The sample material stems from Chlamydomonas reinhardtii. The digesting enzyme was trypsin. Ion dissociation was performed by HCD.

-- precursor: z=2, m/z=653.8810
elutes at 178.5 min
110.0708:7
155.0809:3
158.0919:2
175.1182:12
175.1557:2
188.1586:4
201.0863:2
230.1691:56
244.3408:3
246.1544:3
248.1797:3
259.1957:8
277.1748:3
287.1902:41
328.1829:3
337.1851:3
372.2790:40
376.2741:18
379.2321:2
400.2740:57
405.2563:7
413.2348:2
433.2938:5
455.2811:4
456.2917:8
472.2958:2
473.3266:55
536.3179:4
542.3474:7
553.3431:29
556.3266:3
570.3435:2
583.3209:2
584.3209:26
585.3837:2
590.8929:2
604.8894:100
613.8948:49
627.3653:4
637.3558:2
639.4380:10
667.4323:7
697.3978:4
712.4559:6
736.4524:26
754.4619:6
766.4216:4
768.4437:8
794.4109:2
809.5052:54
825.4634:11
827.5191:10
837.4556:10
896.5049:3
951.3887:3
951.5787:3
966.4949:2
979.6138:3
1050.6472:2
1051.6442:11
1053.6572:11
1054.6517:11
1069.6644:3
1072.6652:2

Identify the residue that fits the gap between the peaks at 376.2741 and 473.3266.
Between the peaks lies a gap of 97.0525, matching proline (P), for which the residue mass is 97.0528.

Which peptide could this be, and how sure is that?
(tmt)-GLPGIS(ph)PK(tmt) (secure)

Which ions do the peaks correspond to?
m/z 155.0809: internal-PG
m/z 230.1691: tag ion
m/z 259.1957: a1
m/z 287.1902: b1
m/z 372.2790: a2
m/z 376.2741: y1
m/z 400.2740: b2
m/z 405.2563: y6-H3PO4²⁺
m/z 473.3266: y2
m/z 542.3474: y3-H3PO4
m/z 604.8894: precursor-H3PO4²⁺
m/z 639.4380: a5
m/z 667.4323: b5
m/z 712.4559: y5-H3PO4
m/z 736.4524: b6-H3PO4
m/z 809.5052: y6-H3PO4

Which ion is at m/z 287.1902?
m/z 287.1902 is labelled b1, which refers to the first residue (G), charge 1+.